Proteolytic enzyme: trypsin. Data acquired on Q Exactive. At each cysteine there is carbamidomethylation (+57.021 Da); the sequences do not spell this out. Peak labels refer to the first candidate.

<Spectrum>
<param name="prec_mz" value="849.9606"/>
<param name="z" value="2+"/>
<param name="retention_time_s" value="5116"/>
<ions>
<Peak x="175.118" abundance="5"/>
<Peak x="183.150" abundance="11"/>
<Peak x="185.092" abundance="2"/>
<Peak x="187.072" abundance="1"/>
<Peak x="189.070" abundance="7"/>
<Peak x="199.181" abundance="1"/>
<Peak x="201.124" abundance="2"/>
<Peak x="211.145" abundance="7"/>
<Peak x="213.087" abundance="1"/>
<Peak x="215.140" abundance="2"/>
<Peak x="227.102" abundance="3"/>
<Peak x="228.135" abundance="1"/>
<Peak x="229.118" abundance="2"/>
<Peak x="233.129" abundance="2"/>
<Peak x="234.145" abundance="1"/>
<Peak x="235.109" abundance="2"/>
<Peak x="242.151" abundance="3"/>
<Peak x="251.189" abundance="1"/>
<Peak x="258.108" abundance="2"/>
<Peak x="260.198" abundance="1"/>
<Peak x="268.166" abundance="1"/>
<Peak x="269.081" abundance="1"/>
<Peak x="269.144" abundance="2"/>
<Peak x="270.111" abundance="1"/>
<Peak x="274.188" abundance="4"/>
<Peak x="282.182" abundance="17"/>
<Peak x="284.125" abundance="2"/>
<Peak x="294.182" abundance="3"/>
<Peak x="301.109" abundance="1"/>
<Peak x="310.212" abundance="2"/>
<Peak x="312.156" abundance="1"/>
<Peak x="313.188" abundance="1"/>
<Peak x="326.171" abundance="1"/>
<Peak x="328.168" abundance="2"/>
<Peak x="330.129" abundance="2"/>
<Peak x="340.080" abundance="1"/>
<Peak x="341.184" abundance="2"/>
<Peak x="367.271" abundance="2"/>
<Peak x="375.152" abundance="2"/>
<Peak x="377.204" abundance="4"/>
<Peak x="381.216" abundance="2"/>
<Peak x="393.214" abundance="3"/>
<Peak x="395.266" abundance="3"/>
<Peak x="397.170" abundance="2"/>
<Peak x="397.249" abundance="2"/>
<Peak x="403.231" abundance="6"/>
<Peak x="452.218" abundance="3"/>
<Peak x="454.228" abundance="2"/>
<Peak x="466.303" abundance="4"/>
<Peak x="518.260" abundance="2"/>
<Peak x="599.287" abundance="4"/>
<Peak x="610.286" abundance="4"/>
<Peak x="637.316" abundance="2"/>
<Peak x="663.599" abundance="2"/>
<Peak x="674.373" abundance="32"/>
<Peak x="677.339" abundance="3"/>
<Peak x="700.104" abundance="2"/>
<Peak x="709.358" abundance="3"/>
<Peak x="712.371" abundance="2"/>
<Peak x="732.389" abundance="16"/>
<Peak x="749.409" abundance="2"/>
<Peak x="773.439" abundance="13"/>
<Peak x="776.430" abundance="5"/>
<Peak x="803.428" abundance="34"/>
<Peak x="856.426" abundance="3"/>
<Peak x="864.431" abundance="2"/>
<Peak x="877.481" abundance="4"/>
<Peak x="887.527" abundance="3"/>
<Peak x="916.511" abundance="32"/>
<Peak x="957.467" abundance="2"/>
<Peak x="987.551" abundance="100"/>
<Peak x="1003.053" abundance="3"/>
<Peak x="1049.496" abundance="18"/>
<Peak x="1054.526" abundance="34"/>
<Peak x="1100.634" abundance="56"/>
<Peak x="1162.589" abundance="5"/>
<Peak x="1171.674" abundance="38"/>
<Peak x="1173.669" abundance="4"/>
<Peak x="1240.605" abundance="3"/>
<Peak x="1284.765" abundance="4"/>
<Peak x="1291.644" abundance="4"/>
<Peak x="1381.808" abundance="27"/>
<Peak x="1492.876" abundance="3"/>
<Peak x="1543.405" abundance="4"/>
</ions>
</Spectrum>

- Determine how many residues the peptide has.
  Number of residues: 16.

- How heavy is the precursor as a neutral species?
  That works out to 1697.907 Da: (m/z − 1.00728) × 2.

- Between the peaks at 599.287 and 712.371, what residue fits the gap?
  Taking the difference yields 113.084, in agreement with leucine or isoleucine (L/I), residue mass 113.084.

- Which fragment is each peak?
  y1: 175.118
y2: 274.188
y3: 403.231
y4: 518.260
y6: 732.389
y7: 803.428
y8: 916.511
y9: 987.551
y10: 1100.634
y11: 1171.674
y12: 1284.765
y13: 1381.808
b2: 189.070
b6: 599.287
b7: 712.371
int(PL-CO): 183.150
int(ID-CO): 201.124
int(PL): 211.145
int(TI): 215.140
int(EP): 227.102
int(ID): 229.118
int(PLA): 282.182
int(PLAI): 395.266
int(PLAIA): 466.303

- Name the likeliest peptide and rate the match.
  1. GMEPLAIALATIDEVR (prob. 99%)
Probable co-eluting peptide: KPDFLFDGEIQLDAALVPSITEK [z=3] - b3 341.184, y3 377.204, y6 674.373, y7 773.439, b9 1049.496